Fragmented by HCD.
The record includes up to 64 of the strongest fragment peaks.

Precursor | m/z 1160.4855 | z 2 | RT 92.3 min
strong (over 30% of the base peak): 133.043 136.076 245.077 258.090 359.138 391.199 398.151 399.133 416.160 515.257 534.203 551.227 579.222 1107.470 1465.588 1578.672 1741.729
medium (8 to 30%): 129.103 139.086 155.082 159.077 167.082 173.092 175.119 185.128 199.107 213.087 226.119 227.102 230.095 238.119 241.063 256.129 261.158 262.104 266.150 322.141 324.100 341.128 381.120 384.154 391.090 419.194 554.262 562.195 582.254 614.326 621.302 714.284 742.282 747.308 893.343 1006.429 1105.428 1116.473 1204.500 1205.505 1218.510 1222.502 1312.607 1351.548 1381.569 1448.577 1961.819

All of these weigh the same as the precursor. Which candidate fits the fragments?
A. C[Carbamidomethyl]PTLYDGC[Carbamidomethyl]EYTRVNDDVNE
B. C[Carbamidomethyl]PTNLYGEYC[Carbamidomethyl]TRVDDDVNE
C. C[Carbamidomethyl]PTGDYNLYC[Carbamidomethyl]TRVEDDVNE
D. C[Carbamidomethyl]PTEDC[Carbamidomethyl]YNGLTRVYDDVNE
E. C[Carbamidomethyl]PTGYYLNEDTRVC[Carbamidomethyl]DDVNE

E
How many b and y ions does each candidate match? 4 for A, 5 for B, 5 for C, 4 for D and 14 for E.

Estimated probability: 0.99
Assigned peaks: 133.043 -> a1; 136.076 -> imm(Y); 159.077 -> int. TG; 199.107 -> int. PT; 230.095 -> a2; 238.119 -> int. PTG-18; 245.077 -> y2-17; 256.129 -> int. PTG; 258.090 -> b2; 262.104 -> y2; 322.141 -> int. TGY; 341.128 -> b3-18; 359.138 -> b3; 384.154 -> int. GYY; 391.090 -> int. C[Carbamidomethyl]DD; 391.199 -> int. YLN; 398.151 -> b4-18; 416.160 -> b4; 419.194 -> int. PTGY; 551.227 -> a5; 554.262 -> int. YYLN; 579.222 -> b5; 582.254 -> int. PTGYY; 742.282 -> b6; 1006.429 -> y8; 1107.470 -> y9; 1204.500 -> y10-18; 1205.505 -> y10-18+i; 1222.502 -> y10; 1351.548 -> y11; 1448.577 -> y12-17; 1465.588 -> y12; 1578.672 -> y13; 1741.729 -> y14; 1961.819 -> y16